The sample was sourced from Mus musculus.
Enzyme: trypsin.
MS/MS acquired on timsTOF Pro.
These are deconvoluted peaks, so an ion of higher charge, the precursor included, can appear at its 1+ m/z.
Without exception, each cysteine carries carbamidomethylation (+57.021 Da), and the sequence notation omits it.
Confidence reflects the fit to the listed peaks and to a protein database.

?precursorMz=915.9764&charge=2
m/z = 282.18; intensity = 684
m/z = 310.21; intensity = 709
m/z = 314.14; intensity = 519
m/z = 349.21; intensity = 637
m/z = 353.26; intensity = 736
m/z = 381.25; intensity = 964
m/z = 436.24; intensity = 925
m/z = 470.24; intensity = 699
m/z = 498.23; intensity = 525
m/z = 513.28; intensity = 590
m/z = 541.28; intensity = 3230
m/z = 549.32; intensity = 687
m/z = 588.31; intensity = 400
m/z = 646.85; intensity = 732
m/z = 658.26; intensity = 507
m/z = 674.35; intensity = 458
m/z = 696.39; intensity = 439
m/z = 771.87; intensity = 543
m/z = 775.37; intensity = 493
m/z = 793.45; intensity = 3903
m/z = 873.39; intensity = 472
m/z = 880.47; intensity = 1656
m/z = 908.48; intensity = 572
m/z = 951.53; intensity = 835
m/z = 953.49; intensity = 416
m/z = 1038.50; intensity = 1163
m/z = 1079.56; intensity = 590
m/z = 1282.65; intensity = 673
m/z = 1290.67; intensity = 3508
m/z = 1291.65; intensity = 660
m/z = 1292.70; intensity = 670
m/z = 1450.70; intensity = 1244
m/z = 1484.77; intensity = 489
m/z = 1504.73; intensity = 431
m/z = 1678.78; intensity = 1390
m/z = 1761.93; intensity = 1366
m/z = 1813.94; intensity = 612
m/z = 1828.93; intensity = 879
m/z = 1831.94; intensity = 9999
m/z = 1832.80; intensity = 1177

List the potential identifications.
APIVCPNQASPFLSTTK (confidence 0.99)

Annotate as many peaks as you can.
b(3) = 282.18, internal-PIV = 310.21, internal-NQA = 314.14, y(3) = 349.21, a(4) = 353.26, b(4) = 381.25, y(4) = 436.24, internal-PIVC = 470.24, internal-PNQAS = 498.23, a(5) = 513.28, b(5) = 541.28, y(5) = 549.32, y(11)-H2O^2+ = 588.31, y(6) = 696.39, y(7) = 793.45, y(8) = 880.47, y(9) = 951.53, b(10) = 1038.50, y(10) = 1079.56, b(12) = 1282.65, y(12) = 1290.67, y(13) = 1450.70

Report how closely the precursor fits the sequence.
With a calculated m/z of 915.9746, the error comes to +2.0 ppm.

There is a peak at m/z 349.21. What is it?
You are looking at y(3) at m/z 349.21, which corresponds to the last 3 residues (TTK), charge 1+.

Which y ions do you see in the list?
y3, y4, y5, y6, y7, y8, y9, y10, y12 and y13.

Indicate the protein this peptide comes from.
Phospholipase B1, membrane-associated (Plb1, Q3TTY0), residues 693 to 709.